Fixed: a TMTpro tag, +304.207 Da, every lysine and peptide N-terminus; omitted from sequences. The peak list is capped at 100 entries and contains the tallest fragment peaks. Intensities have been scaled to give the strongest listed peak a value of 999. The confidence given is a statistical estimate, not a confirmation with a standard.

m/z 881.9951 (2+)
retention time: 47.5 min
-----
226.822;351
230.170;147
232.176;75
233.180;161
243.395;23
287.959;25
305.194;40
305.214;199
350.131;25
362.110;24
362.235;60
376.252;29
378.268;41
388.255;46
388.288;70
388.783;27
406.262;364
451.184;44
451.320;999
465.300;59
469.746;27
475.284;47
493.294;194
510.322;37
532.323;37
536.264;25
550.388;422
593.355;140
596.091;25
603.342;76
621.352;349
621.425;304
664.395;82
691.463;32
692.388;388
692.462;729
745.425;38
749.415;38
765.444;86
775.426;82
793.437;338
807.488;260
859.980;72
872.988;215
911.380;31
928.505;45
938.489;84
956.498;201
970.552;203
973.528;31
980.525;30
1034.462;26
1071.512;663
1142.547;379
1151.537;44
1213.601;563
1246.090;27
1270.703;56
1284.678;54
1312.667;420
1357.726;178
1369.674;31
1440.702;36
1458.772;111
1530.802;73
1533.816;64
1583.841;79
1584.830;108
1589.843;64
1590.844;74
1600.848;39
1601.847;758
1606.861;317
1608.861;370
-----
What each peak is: y1 451.320; y2 550.388; y3 621.425; y4 692.462; y5 807.488; y6 970.552; y9 1270.703; y10 1357.726; b1 406.262; b2 493.294; b3 621.352; b4 692.388; b5 793.437; b6 956.498; b9 1213.601; b10 1312.667; b2-18 475.284; b3-18 603.342; b5-18 775.426; b6-18 938.489; a1 378.268; a2 465.300; a3 593.355; a4 664.395; a5 765.444; a6 928.505; a10 1284.678; precursor-18^2 872.988; int YDA 350.131; int ATYD 451.184; intact tag 305.214
Match: TSQATYDAAVK, high, 99%
Formula: C65[13C]14H129N15[15N]4O25 | Calculated mass: 1761.9758 Da | Backbone bonds with an ion: 10 of 10 | From protein: Uncharacterized protein (Bd2212, Q6ML11) | Protein positions: 496-506 | Organism: Bdellovibrio bacteriovorus | Stretches of unproven order: none

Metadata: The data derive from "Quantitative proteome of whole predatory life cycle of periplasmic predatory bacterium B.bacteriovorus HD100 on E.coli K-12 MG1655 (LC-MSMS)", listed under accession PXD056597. Taxon: Bdellovibrio bacteriovorus HD100. Sample details: strain: HD100 and K-12 MG1655; material: cell pellet; genotype: wild type; medium: Ca/HEPES buffer. Digestion enzyme: trypsin. Instrument for these spectra: Orbitrap Fusion Lumos.